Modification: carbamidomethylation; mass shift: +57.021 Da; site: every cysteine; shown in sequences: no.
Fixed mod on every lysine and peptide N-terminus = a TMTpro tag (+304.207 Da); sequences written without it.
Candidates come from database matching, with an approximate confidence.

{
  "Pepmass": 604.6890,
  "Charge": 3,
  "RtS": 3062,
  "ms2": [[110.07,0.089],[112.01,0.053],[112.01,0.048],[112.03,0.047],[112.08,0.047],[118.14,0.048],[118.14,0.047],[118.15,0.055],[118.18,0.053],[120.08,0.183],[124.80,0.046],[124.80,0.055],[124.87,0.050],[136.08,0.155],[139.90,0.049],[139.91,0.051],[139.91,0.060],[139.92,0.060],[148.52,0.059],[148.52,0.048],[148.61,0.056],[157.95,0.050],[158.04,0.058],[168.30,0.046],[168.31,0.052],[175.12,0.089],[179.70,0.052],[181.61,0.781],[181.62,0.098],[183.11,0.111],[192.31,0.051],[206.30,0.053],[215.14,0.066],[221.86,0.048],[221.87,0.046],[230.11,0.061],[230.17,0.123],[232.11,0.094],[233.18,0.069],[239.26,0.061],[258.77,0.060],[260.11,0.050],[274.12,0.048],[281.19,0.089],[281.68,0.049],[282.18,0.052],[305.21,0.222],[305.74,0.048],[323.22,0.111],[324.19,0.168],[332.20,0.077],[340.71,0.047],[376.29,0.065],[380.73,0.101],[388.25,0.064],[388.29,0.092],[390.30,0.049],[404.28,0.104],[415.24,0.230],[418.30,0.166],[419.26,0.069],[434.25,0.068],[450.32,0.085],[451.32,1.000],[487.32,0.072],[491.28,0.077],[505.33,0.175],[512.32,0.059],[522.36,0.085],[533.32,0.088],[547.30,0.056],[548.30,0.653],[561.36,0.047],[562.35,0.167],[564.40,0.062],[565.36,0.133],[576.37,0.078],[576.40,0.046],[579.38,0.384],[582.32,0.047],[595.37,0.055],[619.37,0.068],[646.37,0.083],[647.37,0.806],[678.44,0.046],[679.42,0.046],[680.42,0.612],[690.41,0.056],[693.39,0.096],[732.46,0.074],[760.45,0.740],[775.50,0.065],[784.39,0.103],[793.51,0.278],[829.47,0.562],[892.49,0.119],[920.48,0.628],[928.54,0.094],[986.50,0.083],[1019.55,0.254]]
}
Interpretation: NEVLCVLTQK (0.99)
Molecular formula: C67[13C]14H140N16[15N]4O23S | Precursor error: -1.1 ppm | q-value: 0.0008 | Protein: Gasdermin-E (GSDME, O60443) | Residues: 152-161 | Order not fixed by the main ion series: none
Annotation: 215.14: internal LT, 230.11: internal TQ, 232.11: internal CV-CO, 260.11: internal CV, 274.12: internal LC, 281.68: y2-NH3²⁺, 305.21: cleaved tag, 332.20: y3-NH3²⁺, 340.71: y3²⁺, 388.25: y4-H2O²⁺, 419.26: b1, 451.32: y1, 548.30: b2, 561.36: y2-H2O, 562.35: y2-NH3, 579.38: y2, 619.37: a3, 647.37: b3, 680.42: y3, 732.46: a4, 760.45: b4, 775.50: y4-H2O, 793.51: y4, 892.49: a5, 920.48: b5, 1019.55: b6

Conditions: Organism of origin: Homo sapiens. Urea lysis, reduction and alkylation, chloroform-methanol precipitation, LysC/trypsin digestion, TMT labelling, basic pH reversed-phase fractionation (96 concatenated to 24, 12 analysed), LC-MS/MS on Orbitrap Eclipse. Sample details: material: Merkel cell carcinoma cells. enzyme=trypsin. Run on Orbitrap Eclipse, fragmented with HCD.